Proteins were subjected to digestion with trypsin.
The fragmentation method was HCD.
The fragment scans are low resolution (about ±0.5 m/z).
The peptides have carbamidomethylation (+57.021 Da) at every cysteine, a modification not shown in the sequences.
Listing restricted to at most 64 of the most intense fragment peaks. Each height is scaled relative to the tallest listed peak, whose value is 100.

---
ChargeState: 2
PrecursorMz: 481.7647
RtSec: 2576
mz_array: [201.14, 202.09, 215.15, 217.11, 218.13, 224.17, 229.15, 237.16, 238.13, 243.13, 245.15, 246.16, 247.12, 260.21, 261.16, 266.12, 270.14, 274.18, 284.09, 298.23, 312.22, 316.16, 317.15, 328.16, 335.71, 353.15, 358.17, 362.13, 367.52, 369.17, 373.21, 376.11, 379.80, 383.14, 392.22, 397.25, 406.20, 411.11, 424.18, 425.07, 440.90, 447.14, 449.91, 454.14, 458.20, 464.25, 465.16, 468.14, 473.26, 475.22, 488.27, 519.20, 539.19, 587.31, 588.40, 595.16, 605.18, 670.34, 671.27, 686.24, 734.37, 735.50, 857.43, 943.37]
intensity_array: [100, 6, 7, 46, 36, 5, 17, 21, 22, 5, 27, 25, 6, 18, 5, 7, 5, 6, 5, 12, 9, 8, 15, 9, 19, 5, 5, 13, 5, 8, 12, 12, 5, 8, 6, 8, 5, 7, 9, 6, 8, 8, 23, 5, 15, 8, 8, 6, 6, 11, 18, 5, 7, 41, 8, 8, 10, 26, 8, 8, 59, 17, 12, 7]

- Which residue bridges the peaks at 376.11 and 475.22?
  Between the peaks lies a gap of 99.11, matching valine (V), for which the residue mass is 99.07.

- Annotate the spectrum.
  260.21 = y2 +LK; 373.21 = y3 +I; 488.27 = y4 +D; 587.31 = y5 +V; 734.37 = y6 +M(+15.99); 424.18 = y7++ +L; 229.15 = b2 +DL; 376.11 = b3 +M(+15.99); 475.22 = b4 +V; 243.13 = y2-NH3; 358.17 = b3-H2O; 201.14 = a2; 588.40 = y5 isotope; 735.50 = y6 isotope

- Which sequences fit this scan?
  DLM(+15.99)VDILK [99%]

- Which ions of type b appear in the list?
  b2, b3 and b4.

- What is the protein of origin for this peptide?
  Putative aspartate aminotransferase YhdR (yhdR, O07587), residues 309 to 316.

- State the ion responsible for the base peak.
  Ion: a2. m/z: 201.14. Corresponds to the first 2 residues (DL), charge 1+, minus CO.

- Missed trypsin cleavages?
  No site was missed.